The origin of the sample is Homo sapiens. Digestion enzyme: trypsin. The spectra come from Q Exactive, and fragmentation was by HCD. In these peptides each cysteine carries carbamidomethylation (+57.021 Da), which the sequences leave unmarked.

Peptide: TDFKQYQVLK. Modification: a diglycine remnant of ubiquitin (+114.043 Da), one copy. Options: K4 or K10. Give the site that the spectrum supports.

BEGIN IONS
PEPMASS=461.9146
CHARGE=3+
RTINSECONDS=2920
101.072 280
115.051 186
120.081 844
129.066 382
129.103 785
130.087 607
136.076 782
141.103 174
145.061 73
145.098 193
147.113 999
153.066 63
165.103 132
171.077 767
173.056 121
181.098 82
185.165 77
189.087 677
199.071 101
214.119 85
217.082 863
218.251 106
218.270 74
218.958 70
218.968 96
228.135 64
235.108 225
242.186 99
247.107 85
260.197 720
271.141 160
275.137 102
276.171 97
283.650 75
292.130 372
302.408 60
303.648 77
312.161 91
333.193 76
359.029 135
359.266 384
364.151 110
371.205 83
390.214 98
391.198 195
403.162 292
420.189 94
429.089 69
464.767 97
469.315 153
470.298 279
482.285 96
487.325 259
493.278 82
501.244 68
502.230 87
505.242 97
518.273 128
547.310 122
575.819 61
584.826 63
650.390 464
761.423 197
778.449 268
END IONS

Localization to K4 is in line with y1 at 147.113, y2 at 260.197 and y5 at 650.390; localization to K10 is not. Localized to K4: TDFK(+114.04)QYQVLK.

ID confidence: high
Assignments: 147.113: y1, 260.197: y2, 359.266: y3, 487.325: y4, 650.390: y5, 778.449: y6, 217.082: b2, 364.151: b3, 303.648: b4++, 129.103: y1-H2O, 130.087: y1-NH3, 242.186: y2-H2O, 469.315: y4-H2O, 470.298: y4-NH3, 761.423: y6-NH3, 575.819: y8-NH3++, 199.071: b2-H2O, 189.087: a2, 228.135: internal-QV, 292.130: internal-QY, 371.205: internal-K(+114.04)Q, 390.214: internal-FK(+114.04), 391.198: internal-YQV, 420.189: internal-QYQ, 505.242: internal-DFK(+114.04), 518.273: internal-FK(+114.04)Q, 101.072: imm. Q, 120.081: imm. F, 136.076: imm. Y